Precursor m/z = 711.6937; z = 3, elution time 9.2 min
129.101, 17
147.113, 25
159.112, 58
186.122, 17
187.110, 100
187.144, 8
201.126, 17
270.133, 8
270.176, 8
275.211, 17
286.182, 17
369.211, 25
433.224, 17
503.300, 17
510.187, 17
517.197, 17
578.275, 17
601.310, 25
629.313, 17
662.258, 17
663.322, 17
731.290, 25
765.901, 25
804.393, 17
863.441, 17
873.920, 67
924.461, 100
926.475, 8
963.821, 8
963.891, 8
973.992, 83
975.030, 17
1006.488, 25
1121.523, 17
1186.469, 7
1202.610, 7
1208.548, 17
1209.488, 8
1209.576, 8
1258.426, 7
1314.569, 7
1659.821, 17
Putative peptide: SVVTSESLEEPSQREEAKK - 90%
PTMs: none; Monoisotopic mass: 2132.0597 Da; Share of listed intensity explained: 61%
What each peak is:
m/z 187.110: b2
m/z 924.461: y16++
m/z 973.992: y17++
m/z 873.920: y15++
m/z 159.112: a2
m/z 147.113: y1
m/z 369.211: b4-H2O
m/z 601.310: y10++
m/z 765.901: y13++
m/z 129.101: y1-H2O
m/z 201.126: int VT
m/z 275.211: y2
m/z 286.182: b3
m/z 1659.821: y14

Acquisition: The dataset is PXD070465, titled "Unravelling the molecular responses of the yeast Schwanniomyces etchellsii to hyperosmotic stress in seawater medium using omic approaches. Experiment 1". Recorded for this sample: organism: Schwanniomyces etchellsii; strain: CECT 11406; material: yeast cells. Cleaved with trypsin. The mass spectrometer was TripleTOF 6600+.